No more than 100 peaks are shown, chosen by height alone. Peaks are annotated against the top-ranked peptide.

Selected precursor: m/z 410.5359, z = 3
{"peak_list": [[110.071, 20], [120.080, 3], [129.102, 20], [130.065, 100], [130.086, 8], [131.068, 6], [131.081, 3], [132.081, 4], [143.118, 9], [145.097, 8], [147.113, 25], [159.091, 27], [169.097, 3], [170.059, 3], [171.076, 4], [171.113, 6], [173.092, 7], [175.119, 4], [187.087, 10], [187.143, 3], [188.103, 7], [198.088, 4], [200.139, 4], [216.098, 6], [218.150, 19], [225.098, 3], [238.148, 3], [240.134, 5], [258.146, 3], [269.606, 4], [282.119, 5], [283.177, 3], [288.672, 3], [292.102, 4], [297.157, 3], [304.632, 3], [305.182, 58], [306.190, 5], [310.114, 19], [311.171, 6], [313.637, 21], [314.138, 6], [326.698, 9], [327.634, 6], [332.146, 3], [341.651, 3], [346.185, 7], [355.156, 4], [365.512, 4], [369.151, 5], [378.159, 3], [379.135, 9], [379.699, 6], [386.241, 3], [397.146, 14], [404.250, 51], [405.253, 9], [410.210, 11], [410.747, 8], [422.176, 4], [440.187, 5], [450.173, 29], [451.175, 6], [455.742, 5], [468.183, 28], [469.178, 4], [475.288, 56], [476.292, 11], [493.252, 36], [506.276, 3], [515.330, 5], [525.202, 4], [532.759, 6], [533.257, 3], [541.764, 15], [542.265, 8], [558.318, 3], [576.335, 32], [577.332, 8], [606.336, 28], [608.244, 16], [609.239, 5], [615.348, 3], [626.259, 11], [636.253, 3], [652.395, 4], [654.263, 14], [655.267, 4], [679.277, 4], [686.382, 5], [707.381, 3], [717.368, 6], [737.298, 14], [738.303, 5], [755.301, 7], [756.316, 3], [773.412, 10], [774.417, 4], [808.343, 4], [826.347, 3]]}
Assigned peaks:
147.113 → y_1 +K
218.150 → y_2 +A
305.182 → y_3 +S
404.250 → y_4 +V
475.288 → y_5 +A
238.148 → y_5^2
576.335 → y_6 +T
288.672 → y_6^2
310.114 → b_3 +DGH
397.146 → b_4 +S
468.183 → b_5 +A
654.263 → b_6 +W
327.634 → b_6^2
378.159 → b_7^2 +T
826.347 → b_8 +A
129.102 → y_1-H2O
130.086 → y_1-NH3
200.139 → y_2-H2O
386.241 → y_4-H2O
292.102 → b_3-H2O
379.135 → b_4-H2O
450.173 → b_5-H2O
636.253 → b_6-H2O
737.298 → b_7-H2O
369.151 → b_7-H2O^2
808.343 → b_8-H2O
282.119 → a_3
440.187 → a_5
143.118 → internal AV-CO
145.097 → internal TA-CO
171.113 → internal AV
173.092 → internal TA
225.098 → internal HS
240.134 → internal AVS-H2O
258.146 → internal AVS
110.071 → immonium H
159.091 → immonium W
405.253 → y_4 iso1
451.175 → b_5-H2O iso1
476.292 → y_5 iso1
655.267 → b_6 iso1
738.303 → b_7-H2O iso1
Best hit: DGHSAWTAVSAK
Chance of being right: 99%
PTMs: none
Molecular formula: C53H80N16O18
Monoisotopic mass: 1228.5836 Da
Mass error: +1.8 ppm
Intensity explained: 54%
Cleavages seen: 9 of 11
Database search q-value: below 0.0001
Protein: Glycoside hydrolase family 31 (Amuc_1008, B2UQU9)
Location: 929-940
Protein's organism: Akkermansia muciniphila
Neutral mass: 1228.586 Da
Order not fixed by the main ion series: D1-H3
Looks chimeric with: NTLFNGR [z=2] - y_1 175.119, b_2 216.098, y_3 346.185, y_4 493.252, y_5 606.336, y_6 707.381

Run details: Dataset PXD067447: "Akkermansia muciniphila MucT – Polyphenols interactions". The sample originates from Akkermansia muciniphila ATCC BAA-835. Experimental condition: strain: MucT (ATCC BAA-835); material: cells; medium: basal medium; treatment: vehicle control; time: 12 h. Peptides were generated by digestion with trypsin. Which instrument and fragmentation? Orbitrap Exploris 480 and HCD.